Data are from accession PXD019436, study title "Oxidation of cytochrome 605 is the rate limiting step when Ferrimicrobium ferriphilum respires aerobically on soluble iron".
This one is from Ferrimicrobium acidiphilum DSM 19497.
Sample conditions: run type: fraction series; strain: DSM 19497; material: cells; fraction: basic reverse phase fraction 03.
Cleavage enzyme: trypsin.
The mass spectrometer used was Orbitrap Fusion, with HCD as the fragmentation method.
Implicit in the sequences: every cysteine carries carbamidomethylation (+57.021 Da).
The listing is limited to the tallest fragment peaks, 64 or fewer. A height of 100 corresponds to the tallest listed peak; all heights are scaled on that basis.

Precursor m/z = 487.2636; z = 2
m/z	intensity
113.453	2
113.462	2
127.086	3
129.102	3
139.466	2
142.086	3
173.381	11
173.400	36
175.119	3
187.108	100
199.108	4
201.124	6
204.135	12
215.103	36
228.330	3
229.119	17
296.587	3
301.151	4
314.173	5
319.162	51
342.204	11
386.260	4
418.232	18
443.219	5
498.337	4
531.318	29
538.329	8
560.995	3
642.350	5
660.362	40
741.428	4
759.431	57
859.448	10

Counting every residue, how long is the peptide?
9 residues in total.

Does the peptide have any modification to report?
Yes, the following: deamidation on N7.

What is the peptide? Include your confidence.
* DVVELVN[Deamidated]GK (high)

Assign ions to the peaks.
187.108 a2 | 759.431 y7 | 319.162 y3 | 660.362 y6 | 215.103 b2 | 531.318 y5 | 418.232 y4 | 229.119 int. VE | 204.135 y2 | 342.204 int. VEL | 201.124 int. VE-CO | 642.350 y6-H2O | 443.219 b4 | 314.173 b3 | 301.151 y3-H2O | 741.428 y7-H2O | 129.102 y1-H2O